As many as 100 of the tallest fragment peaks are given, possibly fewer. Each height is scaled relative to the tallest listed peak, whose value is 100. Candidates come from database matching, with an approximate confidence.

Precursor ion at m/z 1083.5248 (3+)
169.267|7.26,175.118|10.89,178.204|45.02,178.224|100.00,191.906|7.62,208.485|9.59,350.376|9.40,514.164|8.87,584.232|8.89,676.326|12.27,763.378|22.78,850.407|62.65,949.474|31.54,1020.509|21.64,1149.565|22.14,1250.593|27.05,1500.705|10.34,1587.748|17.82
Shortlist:
#1 ASPSSLLAK[GG]FSEDTLSSYTEAVSSQEMLR | 90%
Modifications: a diglycine remnant of ubiquitin on K9
Error: -0.9 ppm
Bond coverage: 9 of 28
Organism: Homo sapiens
Measured neutral mass: 3247.553 Da
Ion assignments: {"850.407": "y7", "949.474": "y8", "1250.593": "y11", "763.378": "y6", "1149.565": "y10", "1020.509": "y9", "1587.748": "y14", "175.118": "y1", "1500.705": "y13"}

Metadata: The origin of the sample is Homo sapiens. Experimental condition: strain: HEK293T; material: cells; genotype: mysterin RING finger mutant (H4014N) overexpression; extract: K-ε-GG ubiquitin remnant peptide enrichment. The proteins underwent trypsin digestion. Acquired on Orbitrap Fusion Lumos with HCD.